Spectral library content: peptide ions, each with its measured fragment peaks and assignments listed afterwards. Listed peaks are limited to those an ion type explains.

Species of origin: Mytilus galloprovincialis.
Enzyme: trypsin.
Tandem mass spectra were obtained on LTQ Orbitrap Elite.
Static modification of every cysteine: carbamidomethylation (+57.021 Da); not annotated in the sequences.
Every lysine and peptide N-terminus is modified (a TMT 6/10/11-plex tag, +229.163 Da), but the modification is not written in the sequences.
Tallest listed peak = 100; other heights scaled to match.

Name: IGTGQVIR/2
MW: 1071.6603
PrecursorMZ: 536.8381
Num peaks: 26
101.0708 7 imm(Q)
112.0868 4 imm(R-17)
158.0923 9 y1-17
175.1190 64 y1
230.1700 100 intact tag
271.1762 17 y2-17
285.1556 4 int(GQV)
287.1345 5 int(TGQ)
288.2024 6 y2
315.2593 20 a1
343.2542 13 b1
344.1568 13 int(GTGQ)
370.2436 4 y3-17
400.2757 20 b2
473.3264 4 a3
501.3231 13 b3
558.3450 39 b4
572.3474 6 y5
658.4081 39 a5
673.3987 7 y6
686.4028 81 b5
713.3915 5 y7-17
730.4192 46 y7
757.4767 14 a6
785.4746 12 b6
1072.6659 39 p
Chance of being right: 0.99

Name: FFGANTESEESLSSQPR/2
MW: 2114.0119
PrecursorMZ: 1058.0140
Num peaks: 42
102.0548 3 imm(E)
112.0867 3 imm(R-17)
120.0806 5 imm(F)
158.0920 5 y1-17
175.1190 9 y1
199.0719 3 int(ES-18)
201.1232 3 int(SL)
205.0971 3 int(FG)
216.0978 5 int(NT)
217.0819 6 int(ES)
230.1701 100 intact tag
255.1450 36 y2-17
272.1717 22 y2
328.1140 4 int(ESE-18)
345.1397 3 int(NTE)
346.1240 4 int(ESE)
349.2438 36 a1
377.2382 39 b1
383.2035 3 y3-17
400.2297 5 y3
487.2621 5 y4
496.3118 12 a2
524.3070 14 b2
574.2947 5 y5
581.3283 18 b3
624.3702 11 a4
652.3656 14 b4
687.3760 4 y6
738.4092 3 a5
766.4070 18 b5
774.4099 17 y7
867.4573 4 b6
903.4528 13 y8
996.5039 7 b7
1101.5079 3 y10-18
1119.5261 18 y10
1212.5740 5 b9
1248.5688 5 y11
1349.6179 6 y12
1463.6581 5 y13
1591.7190 16 y15
1738.7792 16 y16
Chance of being right: 0.99

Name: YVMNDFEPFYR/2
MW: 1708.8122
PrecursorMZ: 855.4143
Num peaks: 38
104.0523 3 imm(M)
112.0868 4 imm(R-17)
120.0805 29 imm(F)
136.0756 25 imm(Y)
158.0926 11 y1-17
175.1192 31 y1
203.1218 4 int(VM-28)
217.1335 27 int(PF-28)
230.0773 6 int(ND)
230.1702 100 intact tag
231.1165 5 int(VM)
235.1077 6 int(DF-28)
245.1284 24 int(PF)
246.0909 4 int(MN)
263.1022 3 int(DF)
283.1442 6 int(FY-28)
311.1388 5 int(FY)
321.1561 19 y2-17
338.1819 8 y2
361.1181 12 int(MND)
365.2384 28 a1
377.1452 5 int(NDF)
393.2336 51 b1
408.1913 4 int(PFY)
460.1852 5 int(VMND)
464.3049 12 a2
468.2253 8 y3-17
492.3018 28 b2
565.2770 20 y4-17
582.3029 58 y4
623.3434 11 b3
737.3851 7 b4
852.4121 57 b5
858.4126 33 y6
971.4799 7 a6
999.4726 13 b6
1128.5214 9 b7
1317.5820 5 y10
Chance of being right: 0.99

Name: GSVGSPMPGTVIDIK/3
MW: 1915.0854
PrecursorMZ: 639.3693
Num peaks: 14
104.0526 22 imm(M)
230.1701 100 intact tag
374.2247 9 b2
376.2755 74 y1
473.2922 8 b3
489.3608 27 y2
530.3138 18 b4
589.3528 21 a5
599.3346 30 b5-18
604.3860 26 y3
617.3452 46 b5
717.4710 18 y4
817.4470 22 a7
845.4391 32 b7
Chance of being right: 0.99